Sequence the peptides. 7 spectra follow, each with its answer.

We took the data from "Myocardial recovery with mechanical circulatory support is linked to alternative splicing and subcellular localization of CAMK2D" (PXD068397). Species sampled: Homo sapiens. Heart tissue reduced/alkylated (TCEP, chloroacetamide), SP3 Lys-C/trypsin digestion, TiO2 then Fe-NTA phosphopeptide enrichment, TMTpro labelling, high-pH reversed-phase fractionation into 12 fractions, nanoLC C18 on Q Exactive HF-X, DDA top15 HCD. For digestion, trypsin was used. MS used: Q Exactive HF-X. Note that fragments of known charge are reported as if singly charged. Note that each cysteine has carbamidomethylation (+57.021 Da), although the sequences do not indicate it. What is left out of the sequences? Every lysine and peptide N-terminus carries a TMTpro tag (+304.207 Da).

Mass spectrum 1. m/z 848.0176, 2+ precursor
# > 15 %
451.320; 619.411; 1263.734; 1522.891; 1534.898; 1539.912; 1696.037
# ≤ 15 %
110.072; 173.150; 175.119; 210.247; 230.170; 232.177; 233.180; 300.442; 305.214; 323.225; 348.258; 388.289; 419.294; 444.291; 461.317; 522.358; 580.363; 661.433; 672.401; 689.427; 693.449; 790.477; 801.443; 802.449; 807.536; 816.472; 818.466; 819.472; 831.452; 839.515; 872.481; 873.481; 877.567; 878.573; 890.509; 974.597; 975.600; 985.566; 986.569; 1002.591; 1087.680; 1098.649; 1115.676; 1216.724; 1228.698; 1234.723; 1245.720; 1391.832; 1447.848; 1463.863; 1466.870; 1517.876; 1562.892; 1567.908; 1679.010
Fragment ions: 451.320 [y(1)]; 580.363 [y(2)]; 693.449 [y(3)]; 877.567 [y(5)]; 1234.723 [y(8)]; 461.317 [b(1)]; 689.427 [b(3)]; 818.466 [b(4)]; 1002.591 [b(6)]; 1115.676 [b(7)]; 672.401 [b(3)-NH3]; 801.443 [b(4)-NH3]; 872.481 [b(5)-NH3]; 985.566 [b(6)-NH3]; 1098.649 [b(7)-NH3]; 661.433 [a(3)]; 790.477 [a(4)]; 974.597 [a(6)]; 1087.680 [a(7)]; 305.214 [whole tag]; 819.472 [b(4) isotope]
Leading candidate: RVEEAILEK
Estimated confidence: fairly high
Close rivals: -
Modifications: only the fixed ones; Theoretical neutral mass: 1694.0224 Da; Cleavages seen: 6 of 8; Residues whose order the peaks leave open: V2-E3, A5-I6

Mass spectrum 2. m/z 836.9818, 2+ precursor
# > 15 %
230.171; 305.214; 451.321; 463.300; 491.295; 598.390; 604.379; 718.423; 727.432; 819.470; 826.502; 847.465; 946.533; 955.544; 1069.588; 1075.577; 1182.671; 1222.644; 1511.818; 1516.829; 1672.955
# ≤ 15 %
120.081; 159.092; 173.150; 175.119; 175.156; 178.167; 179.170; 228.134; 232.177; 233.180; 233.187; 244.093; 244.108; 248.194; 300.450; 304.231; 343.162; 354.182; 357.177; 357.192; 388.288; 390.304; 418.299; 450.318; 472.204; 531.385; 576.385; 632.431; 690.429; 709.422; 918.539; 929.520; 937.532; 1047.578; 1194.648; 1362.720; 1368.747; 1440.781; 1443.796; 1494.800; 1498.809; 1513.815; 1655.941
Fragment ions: 451.321 [y(1)]; 598.390 [y(2)]; 727.432 [y(3)]; 826.502 [y(4)]; 955.544 [y(5)]; 1069.588 [y(6)]; 1182.671 [y(7)]; 491.295 [b(1)]; 604.379 [b(2)]; 718.423 [b(3)]; 847.465 [b(4)]; 946.533 [b(5)]; 1075.577 [b(6)]; 1222.644 [b(7)]; 709.422 [y(3)-H2O]; 937.532 [y(5)-H2O]; 463.300 [a(1)]; 576.385 [a(2)]; 690.429 [a(3)]; 819.470 [a(4)]; 918.539 [a(5)]; 1047.578 [a(6)]; 1194.648 [a(7)]; 1672.955 [parent]; 228.134 [internal LN]; 244.093 [internal NE]; 343.162 [internal NEV]; 357.177 [internal LNE]; 472.204 [internal NEVE]; 120.081 [Imm-F]; 159.092 [Imm-W]; 305.214 [whole tag]
Leading candidate: WLNEVEFK
Estimated confidence: high
Close rivals: -
Modifications: only the fixed ones; Theoretical neutral mass: 1671.9481 Da; Cleavages seen: 7 of 7; Residues whose order the peaks leave open: none

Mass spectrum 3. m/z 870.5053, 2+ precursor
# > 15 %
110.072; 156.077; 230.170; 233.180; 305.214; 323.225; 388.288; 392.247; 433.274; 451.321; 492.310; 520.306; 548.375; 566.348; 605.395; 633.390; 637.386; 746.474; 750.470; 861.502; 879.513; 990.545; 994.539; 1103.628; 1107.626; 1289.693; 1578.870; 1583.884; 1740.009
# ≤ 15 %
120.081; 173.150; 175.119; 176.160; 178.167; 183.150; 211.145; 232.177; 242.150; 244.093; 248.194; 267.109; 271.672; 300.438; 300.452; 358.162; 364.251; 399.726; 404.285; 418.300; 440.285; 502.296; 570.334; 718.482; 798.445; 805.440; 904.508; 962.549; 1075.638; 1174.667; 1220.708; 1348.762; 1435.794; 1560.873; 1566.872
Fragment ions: 451.321 [y(1)]; 566.348 [y(2)]; 637.386 [y(3)]; 750.470 [y(4)]; 879.513 [y(5)]; 994.539 [y(6)]; 1107.626 [y(7)]; 1220.708 [y(8)]; 1348.762 [y(9)]; 392.247 [b(1)]; 520.306 [b(2)]; 633.390 [b(3)]; 746.474 [b(4)]; 861.502 [b(5)]; 990.545 [b(6)]; 1103.628 [b(7)]; 1174.667 [b(8)]; 1289.693 [b(9)]; 502.296 [b(2)-H2O]; 364.251 [a(1)]; 492.310 [a(2)]; 605.395 [a(3)]; 718.482 [a(4)]; 962.549 [a(6)]; 1075.638 [a(7)]; 1740.009 [parent]; 242.150 [internal QL]; 358.162 [internal IDE]; 305.214 [whole tag]
Leading candidate: SQLIDELADK
Estimated confidence: high
Close rivals: -
Modifications: only the fixed ones; Theoretical neutral mass: 1738.9962 Da; Cleavages seen: 9 of 9; Residues whose order the peaks leave open: none

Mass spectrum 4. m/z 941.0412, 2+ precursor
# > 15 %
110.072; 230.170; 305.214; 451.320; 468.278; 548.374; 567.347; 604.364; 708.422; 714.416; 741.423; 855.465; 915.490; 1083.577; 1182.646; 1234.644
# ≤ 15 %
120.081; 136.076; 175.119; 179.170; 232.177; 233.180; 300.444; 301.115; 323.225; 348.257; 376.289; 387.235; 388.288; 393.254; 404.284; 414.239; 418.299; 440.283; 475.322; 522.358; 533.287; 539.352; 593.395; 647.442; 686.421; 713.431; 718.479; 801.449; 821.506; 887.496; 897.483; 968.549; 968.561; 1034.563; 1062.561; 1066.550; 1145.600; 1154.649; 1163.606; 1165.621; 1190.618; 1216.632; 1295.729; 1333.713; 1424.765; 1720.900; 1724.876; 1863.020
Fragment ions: 451.320 [y(1)]; 548.374 [y(2)]; 647.442 [y(3)]; 718.479 [y(4)]; 468.278 [b(1)]; 567.347 [b(2)]; 714.416 [b(3)]; 801.449 [b(4)]; 915.490 [b(5)]; 1062.561 [b(6)]; 1163.606 [b(7)]; 1234.644 [b(8)]; 1333.713 [b(9)]; 897.483 [b(5)-H2O]; 1145.600 [b(7)-H2O]; 1216.632 [b(8)-H2O]; 440.283 [a(1)]; 539.352 [a(2)]; 686.421 [a(3)]; 887.496 [a(5)]; 1034.563 [a(6)]; 120.081 [Imm-F]; 136.076 [Imm-Y]; 305.214 [whole tag]
Leading candidate: YVFSNFTAVPK
Estimated confidence: high
Close rivals: -
Modifications: only the fixed ones; Theoretical neutral mass: 1880.0693 Da; Cleavages seen: 10 of 10; Residues whose order the peaks leave open: none

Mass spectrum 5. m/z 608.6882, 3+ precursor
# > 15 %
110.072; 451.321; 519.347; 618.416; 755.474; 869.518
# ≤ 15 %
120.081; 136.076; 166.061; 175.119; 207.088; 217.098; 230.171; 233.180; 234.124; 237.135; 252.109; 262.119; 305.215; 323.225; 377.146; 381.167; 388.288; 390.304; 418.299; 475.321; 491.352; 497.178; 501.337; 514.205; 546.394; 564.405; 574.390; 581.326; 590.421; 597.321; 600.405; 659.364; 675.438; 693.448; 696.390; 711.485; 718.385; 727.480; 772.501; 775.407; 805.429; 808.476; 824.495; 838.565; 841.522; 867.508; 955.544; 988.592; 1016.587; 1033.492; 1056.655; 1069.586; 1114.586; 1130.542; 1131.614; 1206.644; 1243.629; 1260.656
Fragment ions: 451.321 [y(1)]; 564.405 [y(2)]; 693.448 [y(3)]; 808.476 [y(4)]; 955.544 [y(5)]; 1069.586 [y(6)]; 1206.644 [y(7)]; 418.299 [b(1)]; 519.347 [b(2)]; 618.416 [b(3)]; 755.474 [b(4)]; 869.518 [b(5)]; 1016.587 [b(6)]; 1131.614 [b(7)]; 1260.656 [b(8)]; 546.394 [y(2)-H2O]; 675.438 [y(3)-H2O]; 501.337 [b(2)-H2O]; 600.405 [b(3)-H2O]; 1114.586 [b(7)-NH3]; 1243.629 [b(8)-NH3]; 390.304 [a(1)]; 491.352 [a(2)]; 590.421 [a(3)]; 727.480 [a(4)]; 841.522 [a(5)]; 988.592 [a(6)]; 234.124 [internal NF-CO]; 237.135 [internal VH]; 252.109 [internal HN]; 262.119 [internal NF]; 377.146 [internal NFD]; 514.205 [internal HNFD]; 110.072 [Imm-H]; 120.081 [Imm-F]; 305.215 [whole tag]
Leading candidate: LTVHNFDELK
Estimated confidence: high
Close rivals: -
Modifications: only the fixed ones; Theoretical neutral mass: 1823.0438 Da; Cleavages seen: 9 of 9; Residues whose order the peaks leave open: none

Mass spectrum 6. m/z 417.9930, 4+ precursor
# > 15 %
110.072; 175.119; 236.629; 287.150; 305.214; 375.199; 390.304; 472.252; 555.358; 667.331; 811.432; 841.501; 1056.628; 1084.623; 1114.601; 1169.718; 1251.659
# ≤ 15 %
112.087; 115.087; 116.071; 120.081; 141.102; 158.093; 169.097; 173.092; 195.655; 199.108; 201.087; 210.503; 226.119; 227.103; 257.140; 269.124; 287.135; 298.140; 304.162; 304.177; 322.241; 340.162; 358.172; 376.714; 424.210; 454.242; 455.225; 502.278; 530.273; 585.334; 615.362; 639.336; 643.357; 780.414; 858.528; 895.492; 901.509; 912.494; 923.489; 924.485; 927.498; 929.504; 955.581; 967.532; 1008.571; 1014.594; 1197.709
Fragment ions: 175.119 [y(1)]; 304.162 [y(2)]; 375.199 [y(3)]; 472.252 [y(4)]; 236.629 [y(4)++]; 585.334 [y(5)]; 811.432 [y(7)]; 967.532 [y(8)]; 1114.601 [y(9)]; 1251.659 [y(10)]; 555.358 [b(2)]; 858.528 [b(4)]; 955.581 [b(5)]; 1084.623 [b(6)]; 1197.709 [b(7)]; 158.093 [y(1)-NH3]; 287.135 [y(2)-NH3]; 358.172 [y(3)-NH3]; 454.242 [y(4)-H2O]; 455.225 [y(4)-NH3]; 841.501 [b(4)-NH3]; 390.304 [a(1)]; 1056.628 [a(6)]; 1169.718 [a(7)]; 141.102 [internal PA-CO]; 169.097 [internal PA]; 173.092 [internal AE-CO]; 199.108 [internal PE-CO]; 201.087 [internal AE]; 227.103 [internal PE]; 298.140 [internal PAE]; 304.177 [internal FR]; 530.273 [internal FRPE]; 110.072 [Imm-H]; 112.087 [Imm-R-NH3]; 120.081 [Imm-F]; 305.214 [whole tag]
Leading candidate: IHFRPELPAER
Estimated confidence: high
Close rivals: -
Modifications: only the fixed ones; Theoretical neutral mass: 1667.9432 Da; Cleavages seen: 10 of 10; Residues whose order the peaks leave open: none

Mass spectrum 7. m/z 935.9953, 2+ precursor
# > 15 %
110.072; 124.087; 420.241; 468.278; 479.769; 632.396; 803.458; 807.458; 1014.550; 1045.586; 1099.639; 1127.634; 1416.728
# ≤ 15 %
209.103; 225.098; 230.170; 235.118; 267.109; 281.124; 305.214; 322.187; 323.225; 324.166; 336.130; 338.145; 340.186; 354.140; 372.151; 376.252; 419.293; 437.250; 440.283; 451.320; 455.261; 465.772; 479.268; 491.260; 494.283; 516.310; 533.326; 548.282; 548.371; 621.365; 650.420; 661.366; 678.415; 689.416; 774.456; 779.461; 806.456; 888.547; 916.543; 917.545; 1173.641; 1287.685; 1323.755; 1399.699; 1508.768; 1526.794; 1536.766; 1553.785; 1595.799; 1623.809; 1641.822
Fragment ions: 455.261 [y(4)]; 420.241 [b(1)]; 533.326 [b(2)]; 632.396 [b(3)]; 689.416 [b(4)]; 803.458 [b(5)]; 916.543 [b(6)]; 1045.586 [b(7)]; 1173.641 [b(8)]; 1287.685 [b(9)]; 1416.728 [b(10)]; 1553.785 [b(11)]; 437.250 [y(4)-H2O]; 1399.699 [b(10)-NH3]; 1536.766 [b(11)-NH3]; 888.547 [a(6)]; 324.166 [internal HSV]; 336.130 [internal EHS-H2O]; 354.140 [internal EHS]; 372.151 [internal EQN]; 110.072 [Imm-H]; 305.214 [whole tag]; 917.545 [b(6) isotope]
Leading candidate: DLVGNIEQNEHSVI
Estimated confidence: high
Close rivals: -
Modifications: only the fixed ones; Theoretical neutral mass: 1869.9757 Da; Cleavages seen: 11 of 13; Residues whose order the peaks leave open: S12-I14